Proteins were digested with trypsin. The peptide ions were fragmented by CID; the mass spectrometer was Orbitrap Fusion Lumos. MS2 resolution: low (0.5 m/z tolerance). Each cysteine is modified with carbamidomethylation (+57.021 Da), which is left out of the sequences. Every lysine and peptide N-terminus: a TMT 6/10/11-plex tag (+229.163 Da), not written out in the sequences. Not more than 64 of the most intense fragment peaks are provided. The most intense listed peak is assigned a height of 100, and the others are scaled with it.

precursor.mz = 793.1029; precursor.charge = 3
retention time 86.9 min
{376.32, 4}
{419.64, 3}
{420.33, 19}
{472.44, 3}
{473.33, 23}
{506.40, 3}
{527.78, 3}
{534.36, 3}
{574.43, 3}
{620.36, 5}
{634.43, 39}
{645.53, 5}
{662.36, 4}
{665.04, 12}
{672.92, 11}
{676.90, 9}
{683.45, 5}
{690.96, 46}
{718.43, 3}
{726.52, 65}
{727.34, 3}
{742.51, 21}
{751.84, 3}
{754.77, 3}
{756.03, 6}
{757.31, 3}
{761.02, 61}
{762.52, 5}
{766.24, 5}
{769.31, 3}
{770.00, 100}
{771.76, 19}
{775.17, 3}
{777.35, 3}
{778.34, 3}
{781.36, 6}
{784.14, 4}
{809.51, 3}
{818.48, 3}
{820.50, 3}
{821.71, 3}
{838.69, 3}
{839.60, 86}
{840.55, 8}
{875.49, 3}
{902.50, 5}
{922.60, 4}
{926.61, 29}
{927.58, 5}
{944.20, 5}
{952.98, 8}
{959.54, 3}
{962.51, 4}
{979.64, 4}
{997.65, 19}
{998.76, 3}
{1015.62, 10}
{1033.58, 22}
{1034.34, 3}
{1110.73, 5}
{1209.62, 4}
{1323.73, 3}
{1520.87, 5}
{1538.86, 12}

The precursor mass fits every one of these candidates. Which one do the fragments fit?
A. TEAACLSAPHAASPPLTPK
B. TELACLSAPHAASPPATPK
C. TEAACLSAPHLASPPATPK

C, i.e. TEAACLSAPHLASPPATPK. A count of matched b and y ions gives 15 for A, 18 for B and 25 for C.

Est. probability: 99%
Interpreted peaks:
376.32: y1+
420.33: y6++
473.33: y2+
574.43: y3+
634.43: b10++
645.53: y4+
672.92: y11++
690.96: b11++
726.52: b12++
742.51: y5+
761.02: b13-H2O++
762.52: b5+
770.00: b13++
809.51: b14-H2O++
818.48: b14++
839.60: y6+
840.55: y6+ 13C
875.49: b6+
902.50: b16++
926.61: y7+
927.58: y7+ 13C
952.98: b17++
959.54: y17++
962.51: b7+
979.64: y8-H2O+
997.65: y8+
998.76: y8+ 13C
1033.58: b8+
1110.73: y9+
1520.87: b13-H2O+
1538.86: b13+